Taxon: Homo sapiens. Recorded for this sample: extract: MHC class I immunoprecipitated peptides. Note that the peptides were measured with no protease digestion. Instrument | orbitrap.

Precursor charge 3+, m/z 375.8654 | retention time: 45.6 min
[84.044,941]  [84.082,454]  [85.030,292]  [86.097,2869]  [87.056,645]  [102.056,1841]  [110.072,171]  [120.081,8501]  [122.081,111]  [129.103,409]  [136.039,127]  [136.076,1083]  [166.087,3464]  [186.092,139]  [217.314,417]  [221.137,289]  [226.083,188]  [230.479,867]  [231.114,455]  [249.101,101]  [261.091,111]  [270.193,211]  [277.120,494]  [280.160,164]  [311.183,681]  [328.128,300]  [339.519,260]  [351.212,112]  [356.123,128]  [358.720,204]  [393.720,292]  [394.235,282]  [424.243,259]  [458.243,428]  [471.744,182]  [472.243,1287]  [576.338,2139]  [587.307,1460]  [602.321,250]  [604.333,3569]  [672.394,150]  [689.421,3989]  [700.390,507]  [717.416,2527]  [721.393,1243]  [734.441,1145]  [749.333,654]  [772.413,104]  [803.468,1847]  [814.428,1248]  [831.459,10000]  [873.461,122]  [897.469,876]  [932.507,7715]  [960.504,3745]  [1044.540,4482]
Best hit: RRAGYINEF (confidence 0.99)
PTMs: none
Molecular formula: C50H76N16O14
Calculated mass: 1124.5727 Da
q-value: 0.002
Protein: DNA-directed RNA polymerase III subunit RPC2 (POLR3B, Q9NW08)
Order not shown by the fragments: R1-G4
Peak annotations: 84.04 E-H2O immonium; 86.10 L/I immonium; 87.06 N immonium; 102.06 E immonium; 120.08 F immonium; 136.08 Y immonium; 166.09 y1; 221.14 b4 2+; 277.12 y2-H2O; 424.24 b4-NH3; 472.24 b8-NH3 2+; 576.34 a5; 587.31 b5-NH3; 604.33 b5; 689.42 a6; 700.39 b6-NH3; 717.42 b6; 803.47 a7; 814.43 b7-NH3; 831.46 b7; 932.51 a8; 960.50 b8